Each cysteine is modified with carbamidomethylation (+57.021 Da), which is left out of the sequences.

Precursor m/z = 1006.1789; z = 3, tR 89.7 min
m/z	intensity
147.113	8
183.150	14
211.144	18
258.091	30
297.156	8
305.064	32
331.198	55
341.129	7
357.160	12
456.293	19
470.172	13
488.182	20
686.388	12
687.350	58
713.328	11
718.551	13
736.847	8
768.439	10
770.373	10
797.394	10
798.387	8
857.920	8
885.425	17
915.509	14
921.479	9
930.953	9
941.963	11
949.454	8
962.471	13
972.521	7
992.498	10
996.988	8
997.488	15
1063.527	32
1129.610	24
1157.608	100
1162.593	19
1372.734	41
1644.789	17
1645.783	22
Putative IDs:
1) SVLRPSQFGGQPCTEPLVTFQPCVPSK: 90%
Modifications: only the fixed ones
Molecular formula: C133H210N36O40S2
Monoisotopic mass: 3015.4946 Da
Backbone bonds with an ion: 12 of 26
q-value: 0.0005
Precursor neutral mass: 3015.515 Da
Residues the ladder does not order: S1-R4, P5-Q7, G10-Q11, P12-E15, P16-L17, F20-Q21, P22-V24, P25-S26
Matched peaks: y1 147.113; y3 331.198; y6 687.350; y8 962.471; y9 1063.527; y10 1162.593; y12 1372.734; b4 456.293; b7 768.439; b8 915.509; b9 972.521; b11 1157.608; b15 1644.789; y7-H2O 797.394; y7-NH3 798.387; a11 1129.610; int. PL-CO 183.150; int. PL 211.144; int. PC 258.091; int. PCV 357.160; int. PCTE 488.182; int. PLVTFQ 686.388; b15 isotope 1645.783

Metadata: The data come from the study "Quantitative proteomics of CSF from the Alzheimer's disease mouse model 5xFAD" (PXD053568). The sample was taken from Mus musculus. The protease here was trypsin. Spectra were recorded on Q Exactive HF using HCD fragmentation.